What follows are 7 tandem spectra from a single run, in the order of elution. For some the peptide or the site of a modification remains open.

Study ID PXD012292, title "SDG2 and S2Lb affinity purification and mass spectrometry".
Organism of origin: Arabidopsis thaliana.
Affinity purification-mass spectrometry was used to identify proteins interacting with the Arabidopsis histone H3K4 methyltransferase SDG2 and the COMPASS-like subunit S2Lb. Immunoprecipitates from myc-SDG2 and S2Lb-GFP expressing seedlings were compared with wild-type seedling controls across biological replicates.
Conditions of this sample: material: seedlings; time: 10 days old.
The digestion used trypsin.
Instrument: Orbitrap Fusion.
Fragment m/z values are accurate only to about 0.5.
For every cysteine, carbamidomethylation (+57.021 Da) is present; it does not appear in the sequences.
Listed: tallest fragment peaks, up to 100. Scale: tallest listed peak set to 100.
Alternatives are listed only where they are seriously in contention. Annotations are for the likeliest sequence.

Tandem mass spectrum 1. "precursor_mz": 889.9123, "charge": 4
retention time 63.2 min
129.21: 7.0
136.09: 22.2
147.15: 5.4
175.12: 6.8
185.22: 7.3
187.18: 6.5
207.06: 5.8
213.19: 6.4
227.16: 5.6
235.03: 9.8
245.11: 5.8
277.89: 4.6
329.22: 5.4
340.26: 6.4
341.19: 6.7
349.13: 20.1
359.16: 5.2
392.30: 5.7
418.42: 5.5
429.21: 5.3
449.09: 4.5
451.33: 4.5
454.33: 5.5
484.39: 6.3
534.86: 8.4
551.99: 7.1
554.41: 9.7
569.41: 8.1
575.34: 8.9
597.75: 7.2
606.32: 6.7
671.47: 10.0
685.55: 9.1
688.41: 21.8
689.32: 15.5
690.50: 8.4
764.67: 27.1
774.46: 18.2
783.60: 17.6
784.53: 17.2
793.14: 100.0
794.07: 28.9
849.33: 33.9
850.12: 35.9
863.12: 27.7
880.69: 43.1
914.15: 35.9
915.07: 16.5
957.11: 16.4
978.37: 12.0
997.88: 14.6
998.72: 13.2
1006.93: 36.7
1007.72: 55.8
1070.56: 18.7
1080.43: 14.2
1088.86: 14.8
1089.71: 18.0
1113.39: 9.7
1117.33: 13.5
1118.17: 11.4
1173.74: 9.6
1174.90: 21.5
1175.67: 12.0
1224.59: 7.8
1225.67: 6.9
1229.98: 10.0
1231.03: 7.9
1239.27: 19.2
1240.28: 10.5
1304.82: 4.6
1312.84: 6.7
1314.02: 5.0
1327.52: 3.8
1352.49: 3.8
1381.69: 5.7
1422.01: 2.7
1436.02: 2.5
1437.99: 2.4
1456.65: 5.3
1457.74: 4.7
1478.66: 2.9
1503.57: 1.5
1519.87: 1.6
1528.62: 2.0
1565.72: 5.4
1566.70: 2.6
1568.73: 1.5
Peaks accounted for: {"y1-H2O": 129.21, "Y immonium": 136.09, "y1": 147.15, "a2": 207.06, "b2": 235.03, "y4^2": 277.89, "b3": 349.13, "b4-NH3": 429.21, "y10^2": 534.86, "y4": 554.41, "b5": 575.34, "b6-NH3": 671.47, "y13^2": 685.55, "b6": 688.41, "y15^2": 764.67, "y16^2": 793.14, "y17^2": 849.33, "y18^2": 914.15, "y19^2": 978.37, "y20^2": 1006.93, "y21^2": 1088.86, "y22^2": 1117.33, "y14": 1456.65, "y14 M+1": 1457.74}
Peptide call: YANPEIMIM[+15.9949]ENGYGEELGASDSVAVGTADHNRK at M+2 (50%); or YANPEIM[+15.9949]IMENGYGEELGASDSVAVGTADHNRK at M+2 (45%)
Neutral mass: 3555.620 Da (M+2 peak)

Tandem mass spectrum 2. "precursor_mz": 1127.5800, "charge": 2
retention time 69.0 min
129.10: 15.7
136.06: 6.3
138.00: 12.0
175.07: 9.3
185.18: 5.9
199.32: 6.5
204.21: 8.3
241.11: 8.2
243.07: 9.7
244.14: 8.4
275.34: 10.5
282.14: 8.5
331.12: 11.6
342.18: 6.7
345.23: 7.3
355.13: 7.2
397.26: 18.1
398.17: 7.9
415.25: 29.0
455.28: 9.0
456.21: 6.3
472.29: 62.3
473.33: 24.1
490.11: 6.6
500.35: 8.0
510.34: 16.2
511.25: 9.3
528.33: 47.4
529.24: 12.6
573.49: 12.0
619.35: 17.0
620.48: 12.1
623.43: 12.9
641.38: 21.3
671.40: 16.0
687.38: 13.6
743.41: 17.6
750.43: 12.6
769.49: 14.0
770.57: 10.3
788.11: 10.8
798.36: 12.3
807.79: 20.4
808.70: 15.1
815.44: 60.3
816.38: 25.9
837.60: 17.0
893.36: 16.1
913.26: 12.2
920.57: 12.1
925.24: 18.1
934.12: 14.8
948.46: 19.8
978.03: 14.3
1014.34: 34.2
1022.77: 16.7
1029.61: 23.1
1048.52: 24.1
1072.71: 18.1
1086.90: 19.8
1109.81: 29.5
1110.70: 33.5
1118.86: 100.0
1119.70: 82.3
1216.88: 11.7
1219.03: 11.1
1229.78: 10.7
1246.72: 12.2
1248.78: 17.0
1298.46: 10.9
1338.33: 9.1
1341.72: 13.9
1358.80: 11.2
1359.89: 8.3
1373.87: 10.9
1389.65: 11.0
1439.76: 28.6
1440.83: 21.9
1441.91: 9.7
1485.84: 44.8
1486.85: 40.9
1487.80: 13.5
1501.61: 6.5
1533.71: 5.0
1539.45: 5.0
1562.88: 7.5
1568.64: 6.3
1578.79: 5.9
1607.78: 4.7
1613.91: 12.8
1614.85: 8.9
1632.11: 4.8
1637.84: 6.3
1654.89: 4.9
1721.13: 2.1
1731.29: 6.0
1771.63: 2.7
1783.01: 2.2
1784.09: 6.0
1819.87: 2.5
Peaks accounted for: {"y1-H2O": 129.10, "b2-H2O": 282.14, "b3-H2O": 397.26, "b3": 415.25, "y4-NH3": 455.28, "y4": 472.29, "y4 M+1": 473.33, "a4": 500.35, "b4-H2O": 510.34, "b4": 528.33, "b4 M+1": 529.24, "y10^2": 573.49, "y5": 619.35, "b5-H2O": 623.43, "b5": 641.38, "y14^2": 743.41, "b6": 769.49, "y7": 815.44, "y7 M+1": 816.38, "y17^2": 920.57, "y18^2": 978.03, "precursor-H2O^2": 1118.86, "b13": 1439.76, "b13 M+1": 1440.83, "y14": 1485.84, "y14 M+1": 1486.85, "y15": 1613.91, "y15 M+1": 1614.85, "b16": 1783.01}
Peptide call: [+42.0106]-WADIIKPGSVNTDPVFPNNK (35%); or something unlisted (65%)
Neutral mass: 2253.145 Da

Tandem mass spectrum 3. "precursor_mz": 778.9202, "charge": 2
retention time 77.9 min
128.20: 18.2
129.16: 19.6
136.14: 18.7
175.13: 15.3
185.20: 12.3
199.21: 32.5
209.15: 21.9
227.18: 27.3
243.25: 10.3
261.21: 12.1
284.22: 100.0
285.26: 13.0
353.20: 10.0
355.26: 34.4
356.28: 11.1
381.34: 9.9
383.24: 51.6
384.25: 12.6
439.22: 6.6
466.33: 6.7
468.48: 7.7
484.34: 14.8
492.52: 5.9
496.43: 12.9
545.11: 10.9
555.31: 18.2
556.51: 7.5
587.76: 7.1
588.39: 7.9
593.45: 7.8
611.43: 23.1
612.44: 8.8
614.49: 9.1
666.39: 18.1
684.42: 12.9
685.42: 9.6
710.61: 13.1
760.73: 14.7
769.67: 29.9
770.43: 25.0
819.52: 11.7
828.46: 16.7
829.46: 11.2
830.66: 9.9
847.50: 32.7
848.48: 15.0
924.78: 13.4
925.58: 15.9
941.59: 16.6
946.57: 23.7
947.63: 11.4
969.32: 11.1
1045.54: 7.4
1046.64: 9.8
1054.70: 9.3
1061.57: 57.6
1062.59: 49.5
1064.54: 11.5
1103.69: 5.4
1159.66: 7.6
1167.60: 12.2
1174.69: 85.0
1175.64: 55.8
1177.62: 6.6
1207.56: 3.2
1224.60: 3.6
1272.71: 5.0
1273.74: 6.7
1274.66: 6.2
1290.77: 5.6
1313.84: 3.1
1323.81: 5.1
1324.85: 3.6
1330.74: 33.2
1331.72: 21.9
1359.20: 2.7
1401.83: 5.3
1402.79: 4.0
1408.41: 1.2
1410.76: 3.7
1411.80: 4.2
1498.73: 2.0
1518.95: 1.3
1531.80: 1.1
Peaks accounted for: {"a1": 128.20, "y1-H2O": 129.16, "Y immonium": 136.14, "a2": 199.21, "b2-H2O": 209.15, "b2": 227.18, "b3": 284.22, "a4": 355.26, "b4": 383.24, "b4 M+1": 384.25, "y4-H2O": 466.33, "a5": 468.48, "y4": 484.34, "b5": 496.43, "y5": 555.31, "y10^2": 587.76, "b6-H2O": 593.45, "b6": 611.43, "b6 M+1": 612.44, "y6": 684.42, "b7": 710.61, "y7": 847.50, "y7 M+1": 848.48, "y8": 946.57, "y8 M+1": 947.63, "a10": 1045.54, "y9": 1061.57, "y10": 1174.69, "y10 M+1": 1175.64, "y11": 1273.74, "y11 M+1": 1274.66, "y12-NH3": 1313.84, "b12": 1323.81, "b12 M+1": 1324.85, "y12": 1330.74, "y12 M+1": 1331.72, "y13": 1401.83, "y13 M+1": 1402.79, "b13": 1410.76}
Peptide call: [+42.0106]-LAGVLDVYEAHLSK (90%)
Molecular formula: C71H113N17O22
Calculated monoisotopic mass: 1555.8246 Da
Mass error: +0.8 ppm
Share of listed intensity explained: 64%
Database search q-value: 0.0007
Protein's organism: Arabidopsis thaliana
Neutral mass: 1555.826 Da

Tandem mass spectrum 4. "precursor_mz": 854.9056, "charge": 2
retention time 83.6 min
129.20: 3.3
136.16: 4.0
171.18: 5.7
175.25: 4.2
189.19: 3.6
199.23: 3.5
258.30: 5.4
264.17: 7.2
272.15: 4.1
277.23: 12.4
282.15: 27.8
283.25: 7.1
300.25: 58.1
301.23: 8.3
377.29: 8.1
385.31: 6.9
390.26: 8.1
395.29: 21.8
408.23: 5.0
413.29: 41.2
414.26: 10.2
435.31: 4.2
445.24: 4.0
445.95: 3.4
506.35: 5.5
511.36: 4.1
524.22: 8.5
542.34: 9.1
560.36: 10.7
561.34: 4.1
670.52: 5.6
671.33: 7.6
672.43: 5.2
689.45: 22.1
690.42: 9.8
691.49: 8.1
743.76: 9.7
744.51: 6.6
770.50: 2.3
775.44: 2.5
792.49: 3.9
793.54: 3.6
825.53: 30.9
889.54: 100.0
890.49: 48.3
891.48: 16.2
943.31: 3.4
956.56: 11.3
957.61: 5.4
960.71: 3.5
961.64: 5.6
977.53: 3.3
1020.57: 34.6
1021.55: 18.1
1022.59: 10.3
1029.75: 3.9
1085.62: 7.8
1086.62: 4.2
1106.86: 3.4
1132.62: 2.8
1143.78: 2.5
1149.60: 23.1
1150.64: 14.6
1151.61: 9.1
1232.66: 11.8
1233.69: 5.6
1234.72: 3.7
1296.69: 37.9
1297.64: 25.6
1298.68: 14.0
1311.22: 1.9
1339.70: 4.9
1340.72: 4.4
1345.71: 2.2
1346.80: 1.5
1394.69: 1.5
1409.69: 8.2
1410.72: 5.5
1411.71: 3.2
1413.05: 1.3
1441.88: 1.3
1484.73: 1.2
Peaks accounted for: {"y1": 175.25, "a2": 272.15, "b2-H2O": 282.15, "b2": 300.25, "a3": 385.31, "b3-H2O": 395.29, "b3": 413.29, "b3 M+1": 414.26, "y3": 435.31, "y9^2": 445.24, "y4": 506.35, "b4-H2O": 542.34, "b4": 560.36, "b4 M+1": 561.34, "b5-H2O": 671.33, "b5": 689.45, "b5 M+1": 690.42, "y8-NH3": 775.44, "y9": 889.54, "y9 M+1": 890.49, "y10": 1020.57, "y10 M+1": 1021.55, "y11": 1149.60, "y11 M+1": 1150.64, "y12": 1296.69, "y12 M+1": 1297.64, "y13": 1409.69, "y13 M+1": 1410.72}
Peptide call: [+42.0106]-EQIFEMPTGGAAIM[+15.9949]R (75%); or something unlisted (25%)
Neutral mass: 1707.797 Da

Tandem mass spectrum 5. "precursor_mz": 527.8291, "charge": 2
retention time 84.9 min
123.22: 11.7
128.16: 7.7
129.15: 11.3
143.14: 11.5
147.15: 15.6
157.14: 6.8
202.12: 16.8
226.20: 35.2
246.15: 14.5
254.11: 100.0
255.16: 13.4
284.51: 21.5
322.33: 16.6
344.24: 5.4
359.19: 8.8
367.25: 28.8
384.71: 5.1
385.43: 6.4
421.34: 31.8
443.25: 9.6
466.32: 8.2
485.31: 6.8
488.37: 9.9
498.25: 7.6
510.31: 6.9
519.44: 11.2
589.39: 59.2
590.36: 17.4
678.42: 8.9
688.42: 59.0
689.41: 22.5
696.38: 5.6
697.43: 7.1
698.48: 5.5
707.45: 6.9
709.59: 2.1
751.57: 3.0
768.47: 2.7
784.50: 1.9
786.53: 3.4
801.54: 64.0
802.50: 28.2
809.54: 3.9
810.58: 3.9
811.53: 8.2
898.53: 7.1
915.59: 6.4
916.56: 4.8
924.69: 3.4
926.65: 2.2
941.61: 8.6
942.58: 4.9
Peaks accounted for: {"y1-H2O": 129.15, "y1": 147.15, "a2": 226.20, "y2": 246.15, "b2": 254.11, "y3": 359.19, "b3": 367.25, "b4": 466.32, "y4": 488.37, "y5": 589.39, "y5 M+1": 590.36, "b6-H2O": 678.42, "y6": 688.42, "y6 M+1": 689.41, "b6": 696.38, "y7-NH3": 784.50, "y7": 801.54, "y7 M+1": 802.50, "b7": 809.54, "y8-NH3": 898.53, "y8": 915.59, "y8 M+1": 916.56}
Peptide call: [+26.0157]-INIVTEIVK (85%); or something unlisted (15%)
Calculated monoisotopic mass: 1053.6434 Da
Mass error: +0.2 ppm
Share of listed intensity explained: 67%
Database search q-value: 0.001
Protein's organism: Arabidopsis thaliana
Neutral mass: 1053.644 Da

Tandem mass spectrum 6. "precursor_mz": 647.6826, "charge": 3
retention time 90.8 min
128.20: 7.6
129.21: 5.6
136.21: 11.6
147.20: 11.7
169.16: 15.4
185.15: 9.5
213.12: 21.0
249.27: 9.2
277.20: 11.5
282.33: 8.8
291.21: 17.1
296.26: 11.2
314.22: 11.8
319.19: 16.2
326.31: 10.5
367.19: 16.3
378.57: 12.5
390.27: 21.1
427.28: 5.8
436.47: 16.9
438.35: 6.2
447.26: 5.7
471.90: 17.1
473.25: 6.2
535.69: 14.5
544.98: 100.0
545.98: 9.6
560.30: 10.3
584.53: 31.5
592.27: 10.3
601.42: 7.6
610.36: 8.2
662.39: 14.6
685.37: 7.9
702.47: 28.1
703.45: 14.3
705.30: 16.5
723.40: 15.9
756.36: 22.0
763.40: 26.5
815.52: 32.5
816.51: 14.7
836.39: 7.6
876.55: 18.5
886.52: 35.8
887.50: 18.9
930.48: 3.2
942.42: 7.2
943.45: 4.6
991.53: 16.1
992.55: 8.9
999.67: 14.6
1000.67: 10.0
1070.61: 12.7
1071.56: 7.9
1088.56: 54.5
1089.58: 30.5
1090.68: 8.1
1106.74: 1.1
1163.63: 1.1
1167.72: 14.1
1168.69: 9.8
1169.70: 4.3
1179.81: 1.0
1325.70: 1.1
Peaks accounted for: {"a1": 128.20, "Y immonium": 136.21, "y1": 147.20, "a2": 291.21, "b2": 319.19, "b3": 390.27, "b9^2": 471.90, "y11^2": 584.53, "y6": 702.47, "b7-H2O": 756.36, "y7": 815.52, "y7 M+1": 816.51, "y8": 886.52, "y8 M+1": 887.50, "b9": 942.42, "b9 M+1": 943.45, "y9": 999.67, "y9 M+1": 1000.67, "y10": 1070.61, "y10 M+1": 1071.56, "y11": 1167.72, "y11 M+1": 1168.69, "y13": 1325.70}
Peptide call: [+42.0106]-LYAPESAPALALNAQIEK (80%); or something unlisted (20%)
Neutral mass: 1940.026 Da

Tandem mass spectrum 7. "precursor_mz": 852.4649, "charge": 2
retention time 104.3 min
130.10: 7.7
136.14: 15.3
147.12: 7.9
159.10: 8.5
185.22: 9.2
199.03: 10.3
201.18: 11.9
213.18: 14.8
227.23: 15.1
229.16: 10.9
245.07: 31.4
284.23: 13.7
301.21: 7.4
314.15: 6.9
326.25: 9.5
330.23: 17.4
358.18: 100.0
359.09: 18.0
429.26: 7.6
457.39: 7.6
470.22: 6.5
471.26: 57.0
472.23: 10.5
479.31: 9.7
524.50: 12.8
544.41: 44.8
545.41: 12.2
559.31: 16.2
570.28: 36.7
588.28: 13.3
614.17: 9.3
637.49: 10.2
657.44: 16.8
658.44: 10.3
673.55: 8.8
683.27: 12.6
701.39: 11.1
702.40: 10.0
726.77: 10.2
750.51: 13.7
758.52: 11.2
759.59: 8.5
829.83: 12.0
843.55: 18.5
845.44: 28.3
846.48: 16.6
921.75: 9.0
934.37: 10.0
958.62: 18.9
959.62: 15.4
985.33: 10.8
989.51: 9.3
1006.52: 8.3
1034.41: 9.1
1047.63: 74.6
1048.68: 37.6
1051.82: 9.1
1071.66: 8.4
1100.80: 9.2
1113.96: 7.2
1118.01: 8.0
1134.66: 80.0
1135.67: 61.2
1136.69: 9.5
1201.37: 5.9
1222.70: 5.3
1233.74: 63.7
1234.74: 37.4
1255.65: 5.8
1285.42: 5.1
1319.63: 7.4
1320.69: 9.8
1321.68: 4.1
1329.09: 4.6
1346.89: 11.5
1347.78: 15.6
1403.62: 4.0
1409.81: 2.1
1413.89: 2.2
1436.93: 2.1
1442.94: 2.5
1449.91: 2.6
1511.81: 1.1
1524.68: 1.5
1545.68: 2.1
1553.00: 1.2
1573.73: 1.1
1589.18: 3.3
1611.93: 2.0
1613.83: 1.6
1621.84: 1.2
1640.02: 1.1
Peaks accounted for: {"y1": 147.12, "y2-NH3": 201.18, "b2": 245.07, "a3": 330.23, "b3": 358.18, "b3 M+1": 359.09, "b4": 471.26, "b4 M+1": 472.23, "y4": 479.31, "y10^2": 524.50, "b5": 570.28, "y6": 637.49, "b6": 657.44, "y7": 750.51, "precursor-H2O^2": 843.55, "y10": 1047.63, "y10 M+1": 1048.68, "y11": 1134.66, "y11 M+1": 1135.67, "y12": 1233.74, "y12 M+1": 1234.74, "y13": 1346.89, "y14-NH3": 1442.94}
Peptide call: [+42.0106]-SDIIVSPSILSANFAK (90%)
Molecular formula: C77H126N18O25
Calculated monoisotopic mass: 1702.9142 Da
Mass error: +0.6 ppm
Share of listed intensity explained: 54%
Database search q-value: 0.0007
Neutral mass: 1702.915 Da